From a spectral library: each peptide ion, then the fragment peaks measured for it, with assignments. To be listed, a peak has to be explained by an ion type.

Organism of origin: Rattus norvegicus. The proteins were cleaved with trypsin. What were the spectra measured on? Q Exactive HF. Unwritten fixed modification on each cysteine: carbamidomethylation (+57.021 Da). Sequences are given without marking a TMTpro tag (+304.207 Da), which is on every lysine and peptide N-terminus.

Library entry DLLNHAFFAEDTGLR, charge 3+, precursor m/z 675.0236
110.071 ... 100 imm(H)
120.081 ... 9 imm(F)
175.119 ... 10 y1
209.103 ... 4 internal HA
305.214 ... 4 whole tag
420.241 ... 13 b1
446.272 ... 28 y4
533.326 ... 19 b2
561.300 ... 6 y5
618.415 ... 5 a3
646.409 ... 26 b3
690.342 ... 7 y6
732.458 ... 8 a4
760.453 ... 87 b4
761.380 ... 20 y7
880.485 ... 12 b5-NH3
897.512 ... 29 b5
908.447 ... 35 y8
940.553 ... 4 a6
951.522 ... 4 b6-NH3
968.548 ... 17 b6
1055.516 ... 63 y9
1115.618 ... 5 b7
1126.554 ... 38 y10
1263.612 ... 8 y11
1377.656 ... 5 y12
Probability: 0.99

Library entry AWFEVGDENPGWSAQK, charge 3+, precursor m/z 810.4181
155.082 ... 13 internal PG
159.092 ... 53 imm(W)
305.215 ... 14 whole tag
341.161 ... 11 internal PGW
376.252 ... 23 b1
451.320 ... 58 y1
562.331 ... 23 b2
579.379 ... 46 y2
650.416 ... 53 y3
681.404 ... 10 a3
709.399 ... 35 b3
737.448 ... 92 y4
838.442 ... 100 b4
923.528 ... 17 y5
937.510 ... 51 b5
980.547 ... 11 y6
994.532 ... 15 b6
1077.602 ... 52 y7
1109.559 ... 35 b7
1238.603 ... 27 b8
1324.650 ... 9 a9
1352.645 ... 54 b9
1489.693 ... 15 b11-NH3
Probability: 0.99

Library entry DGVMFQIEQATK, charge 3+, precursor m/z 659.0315
120.081 ... 73 imm(F)
215.139 ... 3 internal IE-CO
240.098 ... 7 internal EQ-H2O
243.134 ... 4 internal IE
251.122 ... 4 internal MF-CO
258.108 ... 4 internal EQ
276.135 ... 19 internal FQ
279.116 ... 3 internal MF
305.215 ... 5 whole tag
371.192 ... 4 internal QIE
407.175 ... 3 internal MFQ
420.242 ... 7 b1
451.320 ... 32 y1
477.263 ... 9 b2
534.358 ... 3 y2-H2O
548.337 ... 11 a3
552.368 ... 47 y2
576.332 ... 56 b3
605.395 ... 6 y3-H2O
623.406 ... 28 y3
679.378 ... 5 a4
707.372 ... 100 b4
733.454 ... 6 y4-H2O
734.438 ... 7 y4-NH3
751.464 ... 10 y4
826.447 ... 6 a5
854.440 ... 31 b5
862.495 ... 4 y5-H2O
880.507 ... 8 y5
982.500 ... 11 b6
1095.584 ... 5 b7
Probability: 0.99

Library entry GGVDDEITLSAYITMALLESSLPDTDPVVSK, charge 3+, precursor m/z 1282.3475
136.076 ... 6 imm(Y)
429.162 ... 9 internal PDTD
451.320 ... 13 y1
538.352 ... 27 y2
633.353 ... 3 b4
637.421 ... 17 y3
748.380 ... 4 b5
833.542 ... 53 y5
877.422 ... 14 b6
948.570 ... 6 y6
990.507 ... 35 b7
1049.619 ... 7 y7
1073.544 ... 25 b8-H2O
1091.555 ... 35 b8
1186.628 ... 49 b9-H2O
1204.639 ... 35 b9
1243.687 ... 4 y9-H2O
1261.697 ... 94 y9
1273.661 ... 37 b10-H2O
1291.671 ... 25 b10
1344.698 ... 100 b11-H2O
1362.708 ... 26 b11
1374.781 ... 10 y10
1461.816 ... 7 y11
1497.770 ... 3 a12
1525.771 ... 55 b12
1548.845 ... 6 y12
1638.855 ... 34 b13
1677.888 ... 4 y13
1721.892 ... 33 b14-H2O
1739.903 ... 37 b14
1852.933 ... 20 b15-H2O
1941.982 ... 13 b16
Probability: 0.99

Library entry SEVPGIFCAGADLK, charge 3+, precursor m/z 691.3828
120.081 ... 36 imm(F)
155.082 ... 9 internal PG
204.080 ... 4 internal CA-CO
232.075 ... 4 internal CA
268.166 ... 7 internal PGI
289.097 ... 8 internal CAG
305.215 ... 5 whole tag
308.106 ... 6 internal FC
392.246 ... 4 b1
451.320 ... 50 y1
521.289 ... 29 b2
564.404 ... 29 y2
592.362 ... 10 a3
620.358 ... 100 b3
679.431 ... 32 y3
717.410 ... 4 b4
750.469 ... 12 y4
774.432 ... 84 b5
807.490 ... 36 y5
859.520 ... 19 a6
878.527 ... 18 y6
887.516 ... 64 b6
1034.585 ... 23 b7
1038.558 ... 7 y7
Probability: 0.99

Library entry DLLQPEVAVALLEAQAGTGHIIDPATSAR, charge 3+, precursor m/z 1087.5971
175.119 ... 3 y1
227.103 ... 12 internal PE
326.171 ... 12 internal PEV
397.208 ... 11 internal PEVA
420.242 ... 8 b1
496.279 ... 3 internal PEVAV
533.326 ... 9 b2
567.315 ... 4 internal PEVAVA
602.326 ... 97 y6
646.410 ... 19 b3
717.353 ... 10 y7
746.476 ... 4 a4
774.469 ... 100 b4
830.438 ... 13 y8
943.522 ... 10 y9
1000.564 ... 23 b6
1071.639 ... 4 a7
1080.580 ... 5 y10
1099.633 ... 35 b7
1137.602 ... 10 y11
1170.670 ... 50 b8
1238.651 ... 6 y12
1269.739 ... 29 b9
1295.672 ... 22 y13
1340.776 ... 27 b10
1366.709 ... 19 y14
1453.861 ... 10 b11
1477.746 ... 6 y15-NH3
1494.768 ... 10 y15
1565.804 ... 15 y16
1566.947 ... 3 b12
1694.845 ... 9 y17
1807.930 ... 8 y18
1921.016 ... 4 y19
1992.052 ... 4 y20
2290.277 ... 3 a20
2318.272 ... 4 b20
2659.467 ... 8 b23
3260.781 ... 12 parent
Probability: 0.99